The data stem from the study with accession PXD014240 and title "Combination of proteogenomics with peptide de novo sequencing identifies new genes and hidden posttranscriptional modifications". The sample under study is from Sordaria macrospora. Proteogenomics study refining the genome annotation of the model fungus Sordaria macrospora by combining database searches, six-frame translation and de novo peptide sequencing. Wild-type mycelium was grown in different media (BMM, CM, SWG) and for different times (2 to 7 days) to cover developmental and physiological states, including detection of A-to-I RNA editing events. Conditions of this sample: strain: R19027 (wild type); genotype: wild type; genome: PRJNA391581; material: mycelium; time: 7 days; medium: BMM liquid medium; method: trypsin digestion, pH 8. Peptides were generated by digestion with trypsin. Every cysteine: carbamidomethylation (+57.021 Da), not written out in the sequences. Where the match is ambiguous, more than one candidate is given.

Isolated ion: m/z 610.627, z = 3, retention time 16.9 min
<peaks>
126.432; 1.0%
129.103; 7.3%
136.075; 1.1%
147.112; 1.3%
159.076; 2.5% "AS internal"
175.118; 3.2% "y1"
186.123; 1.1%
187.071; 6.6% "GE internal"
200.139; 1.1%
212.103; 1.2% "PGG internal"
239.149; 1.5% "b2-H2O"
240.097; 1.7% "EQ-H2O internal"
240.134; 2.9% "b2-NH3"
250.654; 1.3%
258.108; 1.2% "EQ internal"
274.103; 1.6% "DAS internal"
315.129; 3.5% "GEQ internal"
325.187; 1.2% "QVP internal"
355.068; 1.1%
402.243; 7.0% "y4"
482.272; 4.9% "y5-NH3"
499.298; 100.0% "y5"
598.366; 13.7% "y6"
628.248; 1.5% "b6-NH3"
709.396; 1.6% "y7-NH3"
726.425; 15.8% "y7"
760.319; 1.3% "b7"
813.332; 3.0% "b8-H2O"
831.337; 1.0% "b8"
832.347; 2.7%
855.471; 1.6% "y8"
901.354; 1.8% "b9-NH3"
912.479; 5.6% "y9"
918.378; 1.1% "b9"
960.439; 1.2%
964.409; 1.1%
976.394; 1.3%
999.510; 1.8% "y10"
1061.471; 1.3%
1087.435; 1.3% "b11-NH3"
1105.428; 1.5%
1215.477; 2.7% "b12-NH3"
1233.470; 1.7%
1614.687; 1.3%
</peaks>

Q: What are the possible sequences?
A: QKSDGEDASGEQVPGGIR
Confidence in the match: 0.99

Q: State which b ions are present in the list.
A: b7, b8 and b9.